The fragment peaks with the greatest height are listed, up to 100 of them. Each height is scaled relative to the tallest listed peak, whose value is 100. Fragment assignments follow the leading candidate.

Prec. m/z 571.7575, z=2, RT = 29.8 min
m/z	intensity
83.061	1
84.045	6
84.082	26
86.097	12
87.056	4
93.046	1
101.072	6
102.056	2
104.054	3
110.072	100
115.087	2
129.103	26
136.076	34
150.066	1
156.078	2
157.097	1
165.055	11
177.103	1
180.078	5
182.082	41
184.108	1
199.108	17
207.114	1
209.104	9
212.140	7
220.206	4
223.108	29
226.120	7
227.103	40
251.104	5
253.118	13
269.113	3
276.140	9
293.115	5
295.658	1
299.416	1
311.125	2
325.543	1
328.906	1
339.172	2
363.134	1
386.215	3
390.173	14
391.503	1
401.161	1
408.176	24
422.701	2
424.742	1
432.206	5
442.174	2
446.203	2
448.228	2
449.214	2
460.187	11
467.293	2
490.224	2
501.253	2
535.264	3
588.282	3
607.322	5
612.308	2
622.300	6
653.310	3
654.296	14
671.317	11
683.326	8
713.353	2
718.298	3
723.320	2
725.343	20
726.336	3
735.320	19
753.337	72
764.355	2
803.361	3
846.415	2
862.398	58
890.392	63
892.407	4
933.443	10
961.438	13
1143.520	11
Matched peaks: y1 +Y (182.08); y2 +A (253.12); y3 +H (390.17); y6 +RSM (764.36); y7 +Q (892.41); b2 +SY (251.10); b4 +QR (535.26); b5 +S (622.30); b6 +M (753.34); b7 +H (890.39); b8 +A (961.44); b6-18 (735.32); a2 (223.11); a6 (725.34); a7 (862.40); a8 (933.44); internal-HA (209.10); internal-YQR (448.23); imm. Q-17 (84.05); imm. Q (101.07); imm. M (104.05); imm. H (110.07); imm. Y (136.08)
Proposed peptide: SYQRSMHAY
Chance of being right: 0.99
Mass error: +2.6 ppm; Protein match: Trichoplein keratin filament-binding protein (TCHP, Q9BT92); Protein positions: 59-67; Measured neutral mass: 1141.500 Da

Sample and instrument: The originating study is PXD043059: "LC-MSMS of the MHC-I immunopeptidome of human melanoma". The biological source of the sample is Homo sapiens. Experimental condition: extract: MHC class I immunoprecipitated peptides. The spectra come from peptides that were not subjected to protease digestion. What were the spectra measured on? orbitrap.